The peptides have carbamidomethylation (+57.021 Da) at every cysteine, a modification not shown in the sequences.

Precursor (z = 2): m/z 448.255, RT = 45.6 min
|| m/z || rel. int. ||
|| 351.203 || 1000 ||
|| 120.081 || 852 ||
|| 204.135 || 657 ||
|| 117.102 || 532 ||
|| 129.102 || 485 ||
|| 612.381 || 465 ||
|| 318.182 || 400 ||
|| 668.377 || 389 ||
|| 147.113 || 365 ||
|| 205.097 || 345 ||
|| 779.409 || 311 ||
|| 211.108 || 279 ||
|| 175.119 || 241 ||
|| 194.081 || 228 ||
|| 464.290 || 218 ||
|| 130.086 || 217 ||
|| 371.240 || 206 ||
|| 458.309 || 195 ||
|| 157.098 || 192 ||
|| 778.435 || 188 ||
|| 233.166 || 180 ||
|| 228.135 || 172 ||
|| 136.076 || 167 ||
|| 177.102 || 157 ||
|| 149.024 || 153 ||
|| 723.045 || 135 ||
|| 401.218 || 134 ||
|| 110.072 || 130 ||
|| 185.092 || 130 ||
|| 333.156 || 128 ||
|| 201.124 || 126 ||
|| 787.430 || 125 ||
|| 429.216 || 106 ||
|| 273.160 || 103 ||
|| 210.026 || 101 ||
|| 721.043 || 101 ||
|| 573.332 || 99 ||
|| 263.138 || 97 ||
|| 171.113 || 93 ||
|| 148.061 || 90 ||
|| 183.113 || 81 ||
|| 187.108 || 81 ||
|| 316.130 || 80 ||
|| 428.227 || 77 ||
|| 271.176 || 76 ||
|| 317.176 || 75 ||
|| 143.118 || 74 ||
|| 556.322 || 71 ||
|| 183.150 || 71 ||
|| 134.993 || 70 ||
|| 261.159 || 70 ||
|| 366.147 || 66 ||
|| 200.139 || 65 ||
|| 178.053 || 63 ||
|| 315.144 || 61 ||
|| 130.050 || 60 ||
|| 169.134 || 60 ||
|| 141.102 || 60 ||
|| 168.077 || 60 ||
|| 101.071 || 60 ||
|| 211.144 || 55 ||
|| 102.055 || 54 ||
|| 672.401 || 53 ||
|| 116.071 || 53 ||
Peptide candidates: {"VQGFLFGK": 0.99}
Intensity explained: 48%
Backbone bonds with an ion: 5 of 7
Neutral mass: 894.495 Da
Fragment annotation: 101.07 is imm Q, 120.08 is imm F, 129.10 is y1-H2O+, 130.09 is y1-NH3+, 147.11 is y1+, 187.11 is y2-NH3+, 200.14 is a2+, 204.14 is y2+, 211.11 is b2-NH3+, 228.14 is b2+, 318.18 is int GFL, 333.16 is int QGF, 351.20 is y3+, 464.29 is y4+, 668.38 is y6+, 779.41 is y7-NH3+

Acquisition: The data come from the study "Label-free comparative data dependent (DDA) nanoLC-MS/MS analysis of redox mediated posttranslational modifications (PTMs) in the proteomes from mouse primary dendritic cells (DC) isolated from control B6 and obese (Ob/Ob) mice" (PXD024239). The sample originates from Mus musculus. Splenic dendritic cells (Flt3-L expanded) lysed; reduced (TCEP), alkylated (iodoacetamide), digested with Lys-C, trypsin and Glu-C; C18 desalted. Easy nLC 1000, 120 min gradient, Q Exactive HF positive DDA top15 HCD; technical duplicates. enzyme=trypsin. The data come from Q Exactive HF.